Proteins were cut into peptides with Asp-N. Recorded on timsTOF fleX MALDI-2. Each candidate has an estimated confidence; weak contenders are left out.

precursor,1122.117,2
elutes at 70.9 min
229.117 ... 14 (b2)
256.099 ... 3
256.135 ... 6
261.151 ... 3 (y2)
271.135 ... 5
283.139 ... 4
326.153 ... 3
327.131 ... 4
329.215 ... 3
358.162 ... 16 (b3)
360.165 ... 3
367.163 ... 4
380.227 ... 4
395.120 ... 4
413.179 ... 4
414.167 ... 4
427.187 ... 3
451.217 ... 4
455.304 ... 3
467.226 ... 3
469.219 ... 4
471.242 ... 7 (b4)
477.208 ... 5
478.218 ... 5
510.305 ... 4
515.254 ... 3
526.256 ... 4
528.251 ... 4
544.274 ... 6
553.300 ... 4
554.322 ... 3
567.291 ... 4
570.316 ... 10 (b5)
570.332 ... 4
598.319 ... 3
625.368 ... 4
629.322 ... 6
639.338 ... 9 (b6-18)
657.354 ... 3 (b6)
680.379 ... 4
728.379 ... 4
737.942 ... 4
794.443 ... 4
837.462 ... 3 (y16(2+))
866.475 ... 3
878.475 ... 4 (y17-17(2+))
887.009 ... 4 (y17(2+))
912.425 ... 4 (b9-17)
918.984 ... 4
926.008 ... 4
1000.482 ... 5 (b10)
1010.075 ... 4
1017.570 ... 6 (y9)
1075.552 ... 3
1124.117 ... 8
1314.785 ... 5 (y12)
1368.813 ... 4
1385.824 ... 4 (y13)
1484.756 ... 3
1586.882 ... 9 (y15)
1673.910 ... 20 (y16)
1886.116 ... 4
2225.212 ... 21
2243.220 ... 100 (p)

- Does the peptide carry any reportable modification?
  None to report.

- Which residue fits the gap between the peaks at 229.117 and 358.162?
  That is a gap of 129.045, so it matches glutamate (E) (residue mass 129.043).

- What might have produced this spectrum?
  DIELVSNSAALIQQATTVKNK [99%]

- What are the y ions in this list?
  y2, y9, y12, y13, y15, y16 and y17.

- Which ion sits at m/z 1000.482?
  The signal at m/z 1000.482 is annotated b10: the first 10 residues (DIELVSNSAA), charge 1+.